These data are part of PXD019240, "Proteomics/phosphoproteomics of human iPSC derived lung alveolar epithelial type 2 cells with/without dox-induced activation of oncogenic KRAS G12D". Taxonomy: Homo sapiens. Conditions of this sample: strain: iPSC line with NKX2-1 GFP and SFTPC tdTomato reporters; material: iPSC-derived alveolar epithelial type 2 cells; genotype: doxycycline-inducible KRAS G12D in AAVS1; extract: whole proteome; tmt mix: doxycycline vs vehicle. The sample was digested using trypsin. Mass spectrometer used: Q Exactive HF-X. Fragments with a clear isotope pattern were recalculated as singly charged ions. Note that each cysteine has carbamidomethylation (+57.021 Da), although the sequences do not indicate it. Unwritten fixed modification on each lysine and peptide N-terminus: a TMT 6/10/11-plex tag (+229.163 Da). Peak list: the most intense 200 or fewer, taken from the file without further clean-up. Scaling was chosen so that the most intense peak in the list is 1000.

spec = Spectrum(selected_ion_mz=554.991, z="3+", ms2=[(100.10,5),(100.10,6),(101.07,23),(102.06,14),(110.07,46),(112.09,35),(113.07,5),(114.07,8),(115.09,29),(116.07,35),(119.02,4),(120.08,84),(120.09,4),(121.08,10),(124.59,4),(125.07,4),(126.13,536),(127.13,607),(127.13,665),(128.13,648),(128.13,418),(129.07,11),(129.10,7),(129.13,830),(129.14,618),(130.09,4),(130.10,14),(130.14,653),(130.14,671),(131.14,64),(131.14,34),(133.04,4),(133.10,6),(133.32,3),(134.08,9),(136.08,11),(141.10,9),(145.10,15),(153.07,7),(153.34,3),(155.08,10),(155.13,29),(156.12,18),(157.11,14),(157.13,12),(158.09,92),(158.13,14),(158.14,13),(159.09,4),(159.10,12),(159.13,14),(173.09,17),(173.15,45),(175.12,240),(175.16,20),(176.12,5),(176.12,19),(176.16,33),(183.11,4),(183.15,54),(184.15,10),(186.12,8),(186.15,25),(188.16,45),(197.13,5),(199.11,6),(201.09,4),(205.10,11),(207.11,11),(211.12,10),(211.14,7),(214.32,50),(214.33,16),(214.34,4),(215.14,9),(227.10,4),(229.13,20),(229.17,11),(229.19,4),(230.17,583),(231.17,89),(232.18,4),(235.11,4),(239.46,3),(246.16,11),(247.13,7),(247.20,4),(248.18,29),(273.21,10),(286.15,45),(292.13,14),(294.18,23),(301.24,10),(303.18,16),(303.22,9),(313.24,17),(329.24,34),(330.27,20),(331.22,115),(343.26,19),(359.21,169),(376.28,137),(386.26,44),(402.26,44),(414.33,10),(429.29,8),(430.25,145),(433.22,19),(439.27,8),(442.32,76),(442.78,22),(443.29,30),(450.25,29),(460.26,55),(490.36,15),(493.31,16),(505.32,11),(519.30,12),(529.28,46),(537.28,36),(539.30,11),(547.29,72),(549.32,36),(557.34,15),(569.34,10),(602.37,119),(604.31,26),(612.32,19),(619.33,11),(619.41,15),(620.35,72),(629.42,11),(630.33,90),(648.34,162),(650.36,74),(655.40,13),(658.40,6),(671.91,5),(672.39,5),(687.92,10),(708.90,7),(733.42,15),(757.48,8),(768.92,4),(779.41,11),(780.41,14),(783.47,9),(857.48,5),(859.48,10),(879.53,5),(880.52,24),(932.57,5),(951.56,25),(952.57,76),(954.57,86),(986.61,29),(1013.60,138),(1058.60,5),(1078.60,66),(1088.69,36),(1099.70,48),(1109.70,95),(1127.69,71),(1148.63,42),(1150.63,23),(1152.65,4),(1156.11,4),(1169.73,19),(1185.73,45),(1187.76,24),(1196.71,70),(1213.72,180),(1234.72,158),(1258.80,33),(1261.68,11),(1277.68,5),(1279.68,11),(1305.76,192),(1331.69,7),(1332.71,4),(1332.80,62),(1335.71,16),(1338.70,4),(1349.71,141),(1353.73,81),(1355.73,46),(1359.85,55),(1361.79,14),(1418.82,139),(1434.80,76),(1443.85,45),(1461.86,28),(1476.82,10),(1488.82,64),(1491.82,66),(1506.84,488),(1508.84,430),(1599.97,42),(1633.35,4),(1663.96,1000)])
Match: EAPKELSFGAR
Probability correct: 0.99
Alternatives: nothing close
Mods: only the fixed ones
Elemental formula: C69[13C]8H125N17[15N]2O21
Theoretical neutral mass: 1661.9507 Da
Cleavages seen: 9 of 10
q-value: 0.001
Source protein: Uridine 5'-monophosphate synthase (UMPS, P11172)
Neutral mass: 1661.951 Da
Marked peaks:
imm. E 102.06
imm. R-NH3 112.09
imm. F 120.08
imm. F isotope 121.08
reporter 126.13
reporter 127.13
reporter 127.13
reporter 128.13
reporter 128.13
reporter 129.13
reporter 129.14
reporter 130.14
reporter 130.14
reporter 131.14
reporter 131.14
y1-H2O 157.11
y1-NH3 158.09
y1 175.12
y1 isotope 176.12
y2-NH3 229.13
cleaved tag 230.17
cleaved tag isotope 231.17
cleaved tag 2nd isotope 232.18
y2 246.16
y3-NH3 286.15
SFG internal 292.13
y3 303.18
a1 331.22
b1 359.21
a2 402.26
b2 430.25
y4-NH3 433.22
b4²⁺ 442.78
y4 450.25
y5 537.28
y6 650.36
APKE internal 655.40
b8-NH3²⁺ 672.39
y7 779.41
b5 1013.60
a7 1185.73
b7 1213.72